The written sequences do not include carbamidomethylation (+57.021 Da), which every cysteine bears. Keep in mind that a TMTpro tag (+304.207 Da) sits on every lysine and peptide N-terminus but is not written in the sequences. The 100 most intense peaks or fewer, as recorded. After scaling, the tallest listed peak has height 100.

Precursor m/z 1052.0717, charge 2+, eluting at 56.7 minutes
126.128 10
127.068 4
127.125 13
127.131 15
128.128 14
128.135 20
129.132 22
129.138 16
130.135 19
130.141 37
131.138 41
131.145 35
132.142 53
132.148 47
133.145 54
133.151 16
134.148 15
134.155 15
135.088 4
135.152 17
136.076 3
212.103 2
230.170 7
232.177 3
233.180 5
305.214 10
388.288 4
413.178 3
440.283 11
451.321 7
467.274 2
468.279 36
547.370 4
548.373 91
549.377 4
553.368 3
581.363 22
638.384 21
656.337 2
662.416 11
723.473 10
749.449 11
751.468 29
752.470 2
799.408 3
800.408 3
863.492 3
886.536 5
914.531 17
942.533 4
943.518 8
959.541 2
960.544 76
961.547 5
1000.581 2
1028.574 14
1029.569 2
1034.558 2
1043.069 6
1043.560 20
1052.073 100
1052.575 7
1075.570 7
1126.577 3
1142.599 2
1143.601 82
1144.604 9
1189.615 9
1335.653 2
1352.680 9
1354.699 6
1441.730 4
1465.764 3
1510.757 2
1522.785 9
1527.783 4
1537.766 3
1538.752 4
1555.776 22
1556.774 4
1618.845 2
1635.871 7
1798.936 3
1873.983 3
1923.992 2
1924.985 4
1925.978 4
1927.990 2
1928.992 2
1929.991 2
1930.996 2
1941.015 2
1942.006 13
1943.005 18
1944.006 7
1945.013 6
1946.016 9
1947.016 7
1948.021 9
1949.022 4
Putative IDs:
1) YLGLYNDPNSNPK (prob. 99%)
Modifications: only the fixed ones
Calculated mass: 2102.1293 Da
Precursor mass error: -0.2 ppm
Intensity explained: 89%
Bonds covered: 12 of 12
Measured neutral mass: 2102.129 Da
Ions assigned:
* 451.321 = y_1
* 548.373 = y_2
* 662.416 = y_3
* 749.449 = y_4
* 863.492 = y_5
* 960.544 = y_6
* 1075.570 = y_7
* 1189.615 = y_8
* 1352.680 = y_9
* 1465.764 = y_10
* 1522.785 = y_11
* 1635.871 = y_12
* 468.279 = b_1
* 581.363 = b_2
* 638.384 = b_3
* 751.468 = b_4
* 914.531 = b_5
* 1028.574 = b_6
* 1143.601 = b_7
* 1354.699 = b_9
* 1441.730 = b_10
* 1555.776 = b_11
* 942.533 = y_6-H2O
* 943.518 = y_6-NH3
* 1335.653 = y_9-NH3
* 1618.845 = y_12-NH3
* 1126.577 = b_7-NH3
* 1537.766 = b_11-H2O
* 1538.752 = b_11-NH3
* 440.283 = a_1
* 553.368 = a_2
* 723.473 = a_4
* 886.536 = a_5
* 1000.581 = a_6
* 1527.783 = a_11
* 1043.069 = parent-H2O++
* 1043.560 = parent-NH3++
* 1052.073 = parent++
* 212.103 = int PN
* 413.178 = int PNSN
* 136.076 = Y immonium
* 305.214 = whole tag
* 126.128 = reporter
* 127.125 = reporter
* 127.131 = reporter
* 128.128 = reporter
* 128.135 = reporter
* 129.132 = reporter
* 129.138 = reporter
* 130.135 = reporter
* 130.141 = reporter
* 131.138 = reporter
* 131.145 = reporter
* 132.142 = reporter
* 132.148 = reporter
* 133.145 = reporter
* 133.151 = reporter
* 134.148 = reporter
* 134.155 = reporter
* 135.152 = reporter
* 549.377 = y_2 isotope
* 752.470 = b_4 isotope
* 961.547 = y_6 isotope
* 1029.569 = b_6 isotope
* 1052.575 = parent++ isotope
* 1144.604 = b_7 isotope
* 1556.774 = b_11 isotope

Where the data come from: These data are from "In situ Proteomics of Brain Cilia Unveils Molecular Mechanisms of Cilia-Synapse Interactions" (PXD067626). Sample: Mus musculus. Experimental condition: extract: streptavidin-enriched biotinylated proteins; fraction: fraction 7. Protein cleavage by trypsin. The spectra were recorded with HCD fragmentation.